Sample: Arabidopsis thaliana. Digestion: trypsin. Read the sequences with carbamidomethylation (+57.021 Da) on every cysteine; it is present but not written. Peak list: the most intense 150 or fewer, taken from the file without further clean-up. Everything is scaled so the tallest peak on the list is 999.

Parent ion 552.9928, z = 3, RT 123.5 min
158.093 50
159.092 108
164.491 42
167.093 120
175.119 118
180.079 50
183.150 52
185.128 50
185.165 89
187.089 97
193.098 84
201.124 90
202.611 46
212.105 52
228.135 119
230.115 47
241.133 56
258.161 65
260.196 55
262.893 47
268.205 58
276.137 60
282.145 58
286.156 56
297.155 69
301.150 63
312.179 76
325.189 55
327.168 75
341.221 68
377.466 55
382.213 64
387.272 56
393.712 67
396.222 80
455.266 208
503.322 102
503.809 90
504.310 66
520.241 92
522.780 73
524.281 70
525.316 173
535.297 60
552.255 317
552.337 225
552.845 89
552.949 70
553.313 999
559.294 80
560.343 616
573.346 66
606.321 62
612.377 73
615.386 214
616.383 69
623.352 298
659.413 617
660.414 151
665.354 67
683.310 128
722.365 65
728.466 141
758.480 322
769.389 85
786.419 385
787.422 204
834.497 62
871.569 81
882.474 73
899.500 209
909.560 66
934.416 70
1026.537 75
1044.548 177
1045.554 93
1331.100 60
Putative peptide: VQLNPAYLVVGTAAIK (confidence 0.99)
Mods: none
Formula: C77H129N19O21
Calculated mass: 1655.9610 Da
Precursor mass error: -2.7 ppm
Explained intensity: 41%
Bond coverage: 10 of 15
Neutral mass: 1655.957 Da
Order not fixed by the main ion series: V1-Q2, P5-A6, T12-A14, I15-K16
Fragment assignments:
y7 659.413
y6 560.343
b7 786.419
y8 758.480
b6 623.352
b8 899.500
b4 455.266
b7 iso1 787.422
y7 iso1 660.414
b2 228.135
y5 503.322
b7-NH3 769.389
y9 871.569
b8-NH3 882.474
b3 341.221
internal GTAA 301.150
b6-NH3 606.321
b5-NH3 535.297
internal LNP 325.189
y2 260.196
internal NP 212.105
internal AI 185.128
internal GTA 230.115